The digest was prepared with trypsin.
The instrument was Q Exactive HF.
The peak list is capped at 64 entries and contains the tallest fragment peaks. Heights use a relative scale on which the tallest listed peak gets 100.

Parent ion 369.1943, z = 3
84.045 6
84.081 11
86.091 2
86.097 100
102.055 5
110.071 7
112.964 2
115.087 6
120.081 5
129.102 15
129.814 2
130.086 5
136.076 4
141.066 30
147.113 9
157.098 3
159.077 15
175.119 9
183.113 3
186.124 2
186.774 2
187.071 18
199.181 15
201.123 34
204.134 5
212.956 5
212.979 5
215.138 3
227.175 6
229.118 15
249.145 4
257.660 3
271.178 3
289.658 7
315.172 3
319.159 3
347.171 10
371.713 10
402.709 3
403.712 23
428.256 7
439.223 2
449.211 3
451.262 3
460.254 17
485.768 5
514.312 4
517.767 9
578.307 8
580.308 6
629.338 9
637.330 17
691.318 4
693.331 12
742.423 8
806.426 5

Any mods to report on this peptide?
Yes; oxidation on M7.

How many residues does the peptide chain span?
9 amino acid residues.

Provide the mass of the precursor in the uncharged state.
Result 1104.561 Da; calc: (m/z − 1.00728) × 3.

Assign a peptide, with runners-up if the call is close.
1) ADILDQM[Oxidation]RK - 99%

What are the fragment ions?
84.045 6 Q-NH3 immonium
84.081 11 K-NH3 immonium
86.091 2 unassigned
86.097 100 L/I immonium
102.055 5 unassigned
110.071 7 unassigned
112.964 2 unassigned
115.087 6 unassigned
120.081 5 unassigned
129.102 15 y(1)-H2O
129.814 2 unassigned
130.086 5 y(1)-NH3
136.076 4 unassigned
141.066 30 unassigned
147.113 9 y(1)
157.098 3 unassigned
159.077 15 a(2)
175.119 9 unassigned
183.113 3 unassigned
186.124 2 unassigned
186.774 2 unassigned
187.071 18 b(2)
199.181 15 int. IL-CO
201.123 34 int. DI-CO
204.134 5 unassigned
212.956 5 unassigned
212.979 5 unassigned
215.138 3 unassigned
227.175 6 int. IL
229.118 15 int. DI
249.145 4 unassigned
257.660 3 y(4)-CH4SO 2+
271.178 3 unassigned
289.658 7 y(4) 2+
315.172 3 y(5)-CH4SO 2+
319.159 3 unassigned
347.171 10 y(5) 2+
371.713 10 y(6)-CH4SO 2+
402.709 3 unassigned
403.712 23 y(6) 2+
428.256 7 y(7)-CH4SO 2+
439.223 2 unassigned
449.211 3 unassigned
451.262 3 unassigned
460.254 17 y(7) 2+
485.768 5 y(8)-CH4SO 2+
514.312 4 y(4)-CH4SO
517.767 9 y(8) 2+
578.307 8 y(4)
580.308 6 unassigned
629.338 9 y(5)-CH4SO
637.330 17 unassigned
691.318 4 unassigned
693.331 12 y(5)
742.423 8 y(6)-CH4SO
806.426 5 y(6)

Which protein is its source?
Aspartoacylase (ASPA, P46446), residues 189 to 197.